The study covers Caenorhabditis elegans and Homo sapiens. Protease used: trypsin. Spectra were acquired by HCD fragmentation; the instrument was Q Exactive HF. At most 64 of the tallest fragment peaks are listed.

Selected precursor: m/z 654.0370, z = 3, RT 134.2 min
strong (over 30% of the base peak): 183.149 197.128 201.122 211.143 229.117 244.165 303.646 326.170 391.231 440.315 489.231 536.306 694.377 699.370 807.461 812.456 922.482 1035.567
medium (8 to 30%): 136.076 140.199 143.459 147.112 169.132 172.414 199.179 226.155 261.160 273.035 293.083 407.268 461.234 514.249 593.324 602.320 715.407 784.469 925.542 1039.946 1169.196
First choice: PLPVEYLIIDITTTFPK (0.99)
Mass error: -3.9 ppm; Explained intensity: 70%; Cleavages seen: 13 of 16; Taxon: Homo sapiens; Stretches of unproven order: P1-L2, P3-V4
Assigned peaks: y1 +K 147.11, y2 +P 244.17, y3 +F 391.23, y5 +TT 593.32, y6 +T 694.38, y7 +I 807.46, y8 +D 922.48, y9 +I 1035.57, b2 +PL 211.14, b4 +PV 407.27, b5 +E 536.31, b6 +Y 699.37, b7 +L 812.46, b8 +I 925.54, y2-H2O 226.16, a2 183.15, int PV-CO 169.13, int PV 197.13, int VE-CO 201.12, int VE 229.12, int PVE 326.17, int PVEY 489.23, int PVEYL 602.32, imm. Y 136.08